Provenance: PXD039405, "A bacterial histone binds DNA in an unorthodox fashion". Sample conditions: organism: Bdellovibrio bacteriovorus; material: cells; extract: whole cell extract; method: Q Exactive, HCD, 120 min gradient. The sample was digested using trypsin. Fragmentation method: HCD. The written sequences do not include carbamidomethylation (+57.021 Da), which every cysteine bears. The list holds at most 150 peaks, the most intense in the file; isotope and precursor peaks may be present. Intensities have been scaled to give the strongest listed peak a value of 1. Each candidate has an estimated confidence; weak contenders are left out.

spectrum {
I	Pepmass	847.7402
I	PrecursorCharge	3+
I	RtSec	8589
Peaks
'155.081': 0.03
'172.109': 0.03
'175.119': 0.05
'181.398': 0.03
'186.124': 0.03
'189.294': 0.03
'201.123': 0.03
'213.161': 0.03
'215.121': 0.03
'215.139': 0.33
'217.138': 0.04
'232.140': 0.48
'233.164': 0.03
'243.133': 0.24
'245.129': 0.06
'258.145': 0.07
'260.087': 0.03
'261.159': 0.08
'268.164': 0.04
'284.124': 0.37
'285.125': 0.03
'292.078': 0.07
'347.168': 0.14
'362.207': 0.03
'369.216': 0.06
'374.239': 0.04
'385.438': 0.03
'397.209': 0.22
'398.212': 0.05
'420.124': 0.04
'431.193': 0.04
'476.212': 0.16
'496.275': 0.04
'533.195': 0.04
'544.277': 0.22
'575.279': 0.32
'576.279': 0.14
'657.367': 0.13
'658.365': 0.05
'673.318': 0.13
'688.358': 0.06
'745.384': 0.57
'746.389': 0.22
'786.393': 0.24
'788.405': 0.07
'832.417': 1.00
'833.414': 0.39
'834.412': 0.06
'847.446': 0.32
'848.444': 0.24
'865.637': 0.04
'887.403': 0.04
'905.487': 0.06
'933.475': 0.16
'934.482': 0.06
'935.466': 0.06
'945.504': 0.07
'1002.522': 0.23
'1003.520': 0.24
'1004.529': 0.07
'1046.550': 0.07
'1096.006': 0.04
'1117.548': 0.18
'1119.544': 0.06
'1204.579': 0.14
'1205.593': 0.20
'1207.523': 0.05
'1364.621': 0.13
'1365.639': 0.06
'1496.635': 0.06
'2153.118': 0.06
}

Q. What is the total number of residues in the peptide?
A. Its length is 23 residues.

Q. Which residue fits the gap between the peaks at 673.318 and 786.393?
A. The separation is 113.075, consistent with leucine or isoleucine (L/I) at residue mass 113.084.

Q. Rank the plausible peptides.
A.
- EIFPGEIFLMCSDGLSGLVEDGR - very strong

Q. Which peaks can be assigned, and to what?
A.
- y1, 175.12
- y2, 232.14
- y3, 347.17
- y4, 476.21
- y5, 575.28
- y6, 688.36
- y7, 745.38
- y8, 832.42
- y9, 945.50
- y10, 1002.52
- y11, 1117.55
- y12, 1204.58
- y13, 1364.62
- b2, 243.13
- b5, 544.28
- b6, 673.32
- b7, 786.39
- b8, 933.48
- b9, 1046.55
- a2, 215.14
- a3, 362.21
- internal PG, 155.08
- internal LS, 201.12
- internal LV, 213.16
- internal IF-CO, 233.16
- internal FP, 245.13
- internal GLS, 258.15
- internal SDG, 260.09
- internal IF, 261.16
- internal PGE, 284.12
- internal MC, 292.08
- internal PGEI, 397.21
- internal FPGE, 431.19
- internal PGE isotope, 285.13
- internal PGEI isotope, 398.21
- y5 isotope, 576.28
- y7 isotope, 746.39
- y8 isotope, 833.41
- y8 2nd isotope, 834.41
- b8 isotope, 934.48
- y10 isotope, 1003.52
- y10 2nd isotope, 1004.53

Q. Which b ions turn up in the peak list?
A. b2, b5, b6, b7, b8 and b9.

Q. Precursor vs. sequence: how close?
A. Calculated m/z: 847.7382; error: +2.4 ppm.

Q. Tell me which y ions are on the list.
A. y1, y2, y3, y4, y5, y6, y7, y8, y9, y10, y11, y12 and y13.

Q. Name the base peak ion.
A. The peak at m/z 832.417 belongs to y8, i.e. the last 8 residues (SGLVEDGR), charge 1+.